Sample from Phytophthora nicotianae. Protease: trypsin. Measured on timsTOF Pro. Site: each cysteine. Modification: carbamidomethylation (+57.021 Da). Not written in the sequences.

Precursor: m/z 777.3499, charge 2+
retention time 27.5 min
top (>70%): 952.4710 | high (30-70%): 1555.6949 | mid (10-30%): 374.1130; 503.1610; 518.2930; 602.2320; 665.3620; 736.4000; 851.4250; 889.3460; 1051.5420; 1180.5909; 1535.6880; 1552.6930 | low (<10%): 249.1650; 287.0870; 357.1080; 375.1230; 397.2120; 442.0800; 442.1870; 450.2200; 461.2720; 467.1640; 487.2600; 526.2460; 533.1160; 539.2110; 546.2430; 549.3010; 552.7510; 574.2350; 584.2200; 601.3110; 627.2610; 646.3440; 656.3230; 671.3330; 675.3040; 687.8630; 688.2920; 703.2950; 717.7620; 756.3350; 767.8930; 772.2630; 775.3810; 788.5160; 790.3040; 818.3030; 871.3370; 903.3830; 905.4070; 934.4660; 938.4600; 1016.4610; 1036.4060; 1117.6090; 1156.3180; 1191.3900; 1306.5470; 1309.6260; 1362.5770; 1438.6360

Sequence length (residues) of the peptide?
14 amino acid residues.

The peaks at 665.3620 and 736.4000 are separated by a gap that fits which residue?
Here the gap is 71.0380, a match for alanine (A) with its residue mass of 71.0371.

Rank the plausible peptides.
DEEEVTDAFGNVTK
Assignment confidence: very high

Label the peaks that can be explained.
y9: 952.47
y8: 851.43
b4: 503.16
y10: 1051.54
b5: 602.23
y6: 665.36
y11: 1180.59
y7: 736.40
b8: 889.35
y5: 518.29
y4: 461.27
b9: 1036.41
y9-H2O: 934.47
b7: 818.30
a5: 574.24
b5-H2O: 584.22
b8-H2O: 871.34
y12: 1309.63
b12: 1306.55

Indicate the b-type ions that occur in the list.
b4, b5, b7, b8, b9 and b12.

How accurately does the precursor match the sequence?
Using the theoretical m/z of 777.3519, one obtains an error of -2.6 ppm.

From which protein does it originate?
Elongation factor 3 (AM587_10012948, A0A0W8BZ69), residues 990 to 1003; it is shared, with other genes numbering 2.